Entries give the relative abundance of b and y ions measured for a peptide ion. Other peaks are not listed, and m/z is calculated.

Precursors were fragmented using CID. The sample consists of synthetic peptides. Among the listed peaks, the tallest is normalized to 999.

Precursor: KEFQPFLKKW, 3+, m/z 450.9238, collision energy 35
445.742=999 b7^2+
611.835=506 y9^2+
574.371=341 y4
547.313=208 y8^2+
409.750=166 y6^2+
818.492=85 y6
205.097=54 y1
533.272=53 b4
461.287=46 y3
333.192=42 y2
405.213=32 b3
721.440=20 y5
287.689=16 y4^2+
630.325=15 b5
231.147=14 y3^2+
1018.572=14 b8
315.666=13 b5^2+
389.200=13 b6^2+
890.477=11 b7
258.145=10 b2
473.779=9 y7^2+
777.393=8 b6
267.140=6 b4^2+
509.790=5 b8^2+
361.223=5 y5^2+
203.110=4 b3^2+
946.551=1 y7
167.100=1 y2^2+
1093.619=1 y8

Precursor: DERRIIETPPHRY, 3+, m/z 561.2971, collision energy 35
507.272=999 b8^2+
669.347=492 y5
456.749=388 b7^2+
572.294=206 y4
770.394=175 y6
672.855=157 b11^2+
335.177=129 y5^2+
670.363=108 b5
335.685=83 b5^2+
750.905=81 b12^2+
279.143=67 b4^2+
641.357=65 y10^2+
385.701=61 y6^2+
401.178=60 b3
182.081=54 y1
450.222=51 y7^2+
555.799=50 b9^2+
286.651=47 y4^2+
604.325=44 b10^2+
392.227=42 b6^2+
899.437=34 y7
338.182=19 y2
719.407=18 y11^2+
783.447=16 b6
1013.537=14 b8
1012.521=12 y8
238.124=9 y3^2+
245.077=7 b2
912.490=7 b7
1125.605=7 y9
201.093=6 b3^2+

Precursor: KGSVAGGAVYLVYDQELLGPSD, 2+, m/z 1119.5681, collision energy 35
1102.625=999 b12
1863.985=929 b18
1003.557=521 b11
1750.901=361 b17
1921.007=345 b19
1265.689=303 b13
890.473=298 b10
727.410=289 b9
375.151=238 y4
1136.511=206 y10
1235.579=188 y11
488.235=175 y5
1511.726=162 y13
1637.817=161 b16
1053.049=153 b21^2+
1380.716=149 b14
819.412=147 b16^2+
601.319=113 y6
973.447=107 y9
858.420=93 y8
1348.663=90 y12
1508.774=84 b15
628.341=80 b8
932.496=78 b18^2+
961.007=78 b19^2+
875.954=59 b17^2+
1866.912=53 y18
730.362=51 y7
443.261=47 b5
318.130=47 y3
1009.533=43 b20^2+
1795.875=34 y17
1610.795=33 y14
557.304=26 b7
500.283=22 b6
372.224=19 b4
1738.853=12 y16
754.891=12 b15^2+
633.348=7 b13^2+
502.282=5 b11^2+
1965.980=5 y19
1681.832=4 y15

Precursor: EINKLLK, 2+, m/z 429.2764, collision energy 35
615.419=999 y5
711.440=535 b6
147.113=530 y1
373.281=401 y3
260.197=340 y2
364.755=250 y6^2+
243.134=192 b2
243.140=192 b4^2+
598.356=171 b5
501.376=170 y4
308.213=157 y5^2+
356.224=55 b6^2+
485.272=51 b4
357.177=31 b3
728.503=26 y6
299.682=22 b5^2+
251.192=4 y4^2+

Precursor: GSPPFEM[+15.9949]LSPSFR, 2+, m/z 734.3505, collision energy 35
662.324=999 y11^2+
506.272=73 y4
962.429=45 b9
593.304=31 y5
706.388=31 y6
1226.587=30 y10
875.397=19 b8
853.424=14 y7
705.840=12 y12^2+
615.277=10 b6
982.466=8 y8
613.797=7 y10^2+
1129.535=6 y9
762.313=6 b7
1293.582=4 b12
409.219=3 y3
486.235=3 b5
1059.482=3 b10
1323.640=3 y11
322.187=2 y2
565.271=1 y9^2+
339.166=1 b4
427.215=1 y7^2+
242.114=1 b3
1146.514=1 b11

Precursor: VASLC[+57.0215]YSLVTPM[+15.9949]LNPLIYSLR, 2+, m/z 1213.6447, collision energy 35
1332.734=999 y11
1433.782=944 y12
975.562=213 y8
1532.850=196 y13
861.519=175 y7
538.298=108 y4
993.507=104 b9
1094.555=101 b10
894.439=78 b8
1888.991=56 b17
1732.967=52 y15
1565.770=49 b14
1645.935=45 y14
1451.727=30 b13
651.382=22 y5
1088.646=21 y9
1028.534=19 y17^2+
375.235=17 y3
948.519=17 y16^2+
823.471=17 y14^2+
1775.907=17 b16
1191.608=16 b11
1128.592=15 y19^2+
1896.030=15 y16
1235.682=12 y10
694.323=11 b6
1338.643=9 b12
781.355=7 b7
717.395=7 y12^2+
666.871=6 y11^2+
1164.110=6 y20^2+
764.466=6 y6
618.344=5 y10^2+
1662.823=2 b15
531.260=1 b5
371.229=1 b4

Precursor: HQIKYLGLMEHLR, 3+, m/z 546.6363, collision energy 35
685.345=999 y5
686.892=872 y11^2+
855.451=762 y7
750.921=592 y12^2+
554.305=530 y4
425.262=507 y3
266.125=294 b2
732.395=278 b12^2+
630.350=257 y10^2+
477.282=245 b8^2+
428.229=236 y7^2+
343.176=217 y5^2+
798.429=216 y6
379.209=204 b3
392.229=202 b6^2+
484.771=196 y8^2+
507.304=196 b4
675.853=172 b11^2+
288.203=169 y2
175.119=155 y1
607.324=135 b10^2+
1131.598=122 y9
968.535=120 y8
840.473=109 b7
399.718=96 y6^2+
335.687=92 b5^2+
566.303=92 y9^2+
783.451=82 b6
670.367=64 b5
420.740=63 b7^2+
953.557=57 b8
213.135=46 y3^2+
254.156=33 b4^2+
1213.640=23 b10
1259.693=16 y10
1084.597=15 b9
190.108=4 b3^2+
1350.699=1 b11

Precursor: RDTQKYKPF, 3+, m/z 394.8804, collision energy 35
456.253=999 y7^2+
272.135=679 b2
263.139=470 y2
501.242=396 b4
554.297=383 y4
460.751=352 b7^2+
373.183=199 b3
682.392=192 y5
509.277=143 b8^2+
341.700=120 y5^2+
629.337=94 b5
277.652=85 y4^2+
792.400=45 b6
166.086=44 y1
315.172=11 b5^2+
405.729=10 y6^2+
251.124=8 b4^2+
396.704=6 b6^2+
196.121=6 y3^2+
810.451=4 y6
391.234=4 y3
920.495=4 b7
187.095=3 b3^2+
513.766=2 y8^2+
911.499=1 y7